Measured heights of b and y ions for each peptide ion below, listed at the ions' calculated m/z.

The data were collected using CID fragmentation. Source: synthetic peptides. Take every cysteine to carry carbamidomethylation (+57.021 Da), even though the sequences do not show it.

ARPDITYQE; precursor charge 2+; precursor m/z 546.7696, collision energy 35
- 228.146	200 "b2+"
- 276.119	380 "y2+"
- 277.158	40 "b5++"
- 325.198	60 "b3+"
- 327.682	40 "b6++"
- 409.214	110 "b7++"
- 439.182	210 "y3+"
- 440.225	220 "b4+"
- 473.243	999 "b8++"
- 511.251	170 "y8++"
- 540.230	320 "y4+"
- 553.309	210 "b5+"
- 653.314	30 "y5+"
- 654.357	410 "b6+"
- 817.420	789 "b7+"
- 865.394	350 "y7+"
- 945.479	539 "b8+"

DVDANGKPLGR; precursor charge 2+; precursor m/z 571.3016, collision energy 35
- 215.103	120 "b2+"
- 232.140	50 "y2+"
- 314.200	50 "y6++"
- 330.130	160 "b3+"
- 371.222	80 "y7++"
- 399.193	30 "b8++"
- 401.167	70 "b4+"
- 406.741	509 "y8++"
- 442.277	999 "y4+"
- 455.735	80 "b9++"
- 464.254	709 "y9++"
- 484.246	50 "b10++"
- 513.788	290 "y10++"
- 515.210	140 "b5+"
- 627.394	200 "y6+"
- 700.326	20 "b7+"
- 741.437	260 "y7+"
- 812.474	110 "y8+"
- 910.463	70 "b9+"
- 927.501	130 "y9+"
- 967.484	20 "b10+"

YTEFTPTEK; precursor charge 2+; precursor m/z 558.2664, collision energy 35
- 237.632	270 "y4++"
- 265.118	330 "b2+"
- 377.203	40 "y3+"
- 394.161	90 "b3+"
- 426.211	20 "y7++"
- 474.256	350 "y4+"
- 476.735	60 "y8++"
- 541.229	150 "b4+"
- 575.304	350 "y5+"
- 642.277	70 "b5+"
- 722.372	500 "y6+"
- 851.415	999 "y7+"
- 952.462	110 "y8+"
- 969.420	10 "b8+"

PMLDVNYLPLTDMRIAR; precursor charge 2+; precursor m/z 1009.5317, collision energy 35
- 342.185	20 "b3+"
- 359.240	30 "y3+"
- 457.212	130 "b4+"
- 515.341	10 "y4+"
- 536.800	40 "y9++"
- 556.280	40 "b5+"
- 593.342	40 "y10++"
- 646.382	450 "y5+"
- 670.323	50 "b6+"
- 674.874	30 "y11++"
- 731.895	30 "y12++"
- 761.409	30 "y6+"
- 781.430	999 "y13++"
- 830.415	60 "b14++"
- 833.386	60 "b7+"
- 838.943	60 "y14++"
- 862.456	30 "y7+"
- 886.957	30 "b15++"
- 895.485	40 "y15++"
- 922.476	60 "b16++"
- 946.470	130 "b8+"
- 961.005	40 "y16++"
- 975.540	40 "y8+"
- 1043.523	10 "b9+"
- 1072.593	160 "y9+"
- 1156.607	10 "b10+"
- 1185.677	70 "y10+"
- 1257.655	20 "b11+"
- 1348.741	20 "y11+"
- 1372.682	140 "b12+"
- 1462.783	30 "y12+"
- 1561.852	10 "y13+"
- 1659.823	20 "b14+"
- 1843.944	40 "b16+"

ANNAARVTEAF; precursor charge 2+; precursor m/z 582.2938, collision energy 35
- 186.087	20 "b2+"
- 237.123	120 "y2+"
- 300.130	20 "b3+"
- 366.166	60 "y3+"
- 371.167	40 "b4+"
- 399.714	10 "b8++"
- 464.236	260 "b9++"
- 467.214	70 "y4+"
- 489.754	60 "y9++"
- 499.754	999 "b10++"
- 546.775	50 "y10++"
- 566.282	120 "y5+"
- 598.306	50 "b6+"
- 697.374	130 "b7+"
- 722.383	80 "y6+"
- 793.420	160 "y7+"
- 798.422	250 "b8+"
- 864.457	50 "y8+"
- 927.464	400 "b9+"
- 978.500	30 "y9+"
- 998.501	140 "b10+"

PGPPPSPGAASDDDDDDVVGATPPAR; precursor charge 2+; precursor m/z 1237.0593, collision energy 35
- 440.262	50 "y4+"
- 533.272	20 "b6+"
- 541.309	20 "y5+"
- 612.346	10 "y6+"
- 669.368	50 "y7+"
- 758.383	20 "b9+"
- 768.436	40 "y8+"
- 829.420	10 "b10+"
- 867.505	130 "y9+"
- 970.927	30 "y20++"
- 982.532	120 "y10+"
- 1031.479	80 "b12+"
- 1062.969	40 "y22++"
- 1097.559	100 "y11+"
- 1111.496	190 "y23++"
- 1146.506	70 "b13+"
- 1160.022	999 "y24++"
- 1188.533	90 "y25++"
- 1212.585	90 "y12+"
- 1261.533	50 "b14+"
- 1327.612	100 "y13+"
- 1376.560	40 "b15+"
- 1442.639	120 "y14+"
- 1491.587	50 "b16+"
- 1557.666	20 "y15+"
- 1606.614	70 "b17+"
- 1644.698	40 "y16+"
- 1715.735	40 "y17+"
- 1786.773	30 "y18+"
- 1804.751	30 "b19+"
- 1932.809	10 "b21+"
- 1940.847	140 "y20+"

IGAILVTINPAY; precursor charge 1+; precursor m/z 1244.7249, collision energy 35
- 464.214	37 "y4+"
- 468.318	62 "b5+"
- 567.386	125 "b6+"
- 577.298	12 "y5+"
- 668.434	250 "b7+"
- 678.346	200 "y6+"
- 777.414	137 "y7+"
- 781.518	400 "b8+"
- 890.498	50 "y8+"
- 895.561	999 "b9+"
- 992.614	50 "b10+"
- 1063.651	237 "b11+"
- 1074.619	50 "y10+"

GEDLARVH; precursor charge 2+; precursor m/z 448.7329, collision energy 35
- 156.077	330 "y1+"
- 187.071	220 "b2+"
- 241.645	10 "y4++"
- 255.145	110 "y2+"
- 298.187	280 "y5++"
- 302.098	470 "b3+"
- 355.701	709 "y6++"
- 371.198	40 "b7++"
- 411.246	549 "y3+"
- 415.182	90 "b4+"
- 420.222	90 "y7++"
- 482.283	999 "y4+"
- 486.219	40 "b5+"
- 595.367	350 "y5+"
- 642.321	170 "b6+"
- 710.394	539 "y6+"
- 741.389	609 "b7+"

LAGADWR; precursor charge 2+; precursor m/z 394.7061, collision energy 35
- 185.128	300 "b2+"
- 242.150	20 "b3+"
- 313.187	40 "b4+"
- 338.164	10 "y6++"
- 361.198	180 "y2+"
- 428.214	130 "b5+"
- 476.225	80 "y3+"
- 547.262	20 "y4+"
- 604.284	999 "y5+"
- 675.321	110 "y6+"

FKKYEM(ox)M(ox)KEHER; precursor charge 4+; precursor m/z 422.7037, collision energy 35
- 276.171	111 "b2+"
- 304.162	111 "y2+"
- 441.220	333 "y3+"
- 471.548	999 "y10+++"
- 496.718	222 "y7++"
- 505.232	111 "b11+++"
- 514.246	888 "y11+++"